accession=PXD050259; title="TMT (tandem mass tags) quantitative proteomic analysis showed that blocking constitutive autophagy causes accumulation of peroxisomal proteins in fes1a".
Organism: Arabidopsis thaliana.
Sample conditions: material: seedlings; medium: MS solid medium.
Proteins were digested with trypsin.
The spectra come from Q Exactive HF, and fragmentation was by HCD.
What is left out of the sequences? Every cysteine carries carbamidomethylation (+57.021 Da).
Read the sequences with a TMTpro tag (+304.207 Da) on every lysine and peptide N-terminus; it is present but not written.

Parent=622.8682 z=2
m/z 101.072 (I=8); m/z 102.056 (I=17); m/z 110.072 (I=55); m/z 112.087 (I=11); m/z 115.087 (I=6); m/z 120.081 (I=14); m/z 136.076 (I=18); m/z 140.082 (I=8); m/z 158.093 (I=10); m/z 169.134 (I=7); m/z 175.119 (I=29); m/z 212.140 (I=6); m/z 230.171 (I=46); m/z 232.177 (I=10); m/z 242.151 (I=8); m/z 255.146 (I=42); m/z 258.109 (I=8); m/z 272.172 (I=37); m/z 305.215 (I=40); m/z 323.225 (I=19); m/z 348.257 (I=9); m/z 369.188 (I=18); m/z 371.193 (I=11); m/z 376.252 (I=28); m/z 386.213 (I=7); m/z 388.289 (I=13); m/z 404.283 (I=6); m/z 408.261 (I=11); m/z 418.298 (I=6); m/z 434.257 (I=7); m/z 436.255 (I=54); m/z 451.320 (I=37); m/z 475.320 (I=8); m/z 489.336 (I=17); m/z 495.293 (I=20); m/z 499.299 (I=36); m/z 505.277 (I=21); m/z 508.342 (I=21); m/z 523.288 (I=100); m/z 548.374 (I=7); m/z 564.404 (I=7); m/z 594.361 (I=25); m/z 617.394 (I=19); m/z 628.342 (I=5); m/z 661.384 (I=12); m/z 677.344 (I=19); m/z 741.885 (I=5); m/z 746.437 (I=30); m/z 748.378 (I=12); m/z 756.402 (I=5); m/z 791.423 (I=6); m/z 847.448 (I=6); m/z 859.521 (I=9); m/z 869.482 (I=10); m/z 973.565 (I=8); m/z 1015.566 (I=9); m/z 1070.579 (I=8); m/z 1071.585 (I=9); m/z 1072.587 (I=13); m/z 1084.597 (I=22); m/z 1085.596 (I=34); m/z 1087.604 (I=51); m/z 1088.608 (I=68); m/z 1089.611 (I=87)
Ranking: {"ALQELNPR": 0.99}
Mods: only the fixed ones; Molecular formula: C48[13C]7H94N14[15N]2O16; Mass error: +0.7 ppm; Bond coverage: 7 of 7; Neutral mass: 1243.722 Da; Order not fixed by the main ion series: none
Fragment assignments: 175.119 y1, 272.172 y2, 386.213 y3, 499.299 y4, 628.342 y5, 756.402 y6, 869.482 y7, 376.252 b1, 489.336 b2, 617.394 b3, 746.437 b4, 859.521 b5, 973.565 b6, 158.093 y1-NH3, 255.146 y2-NH3, 369.188 y3-NH3, 348.257 a1, 371.193 internal LQE, 101.072 Imm-Q, 102.056 Imm-E, 112.087 Imm-R-NH3, 305.215 intact tag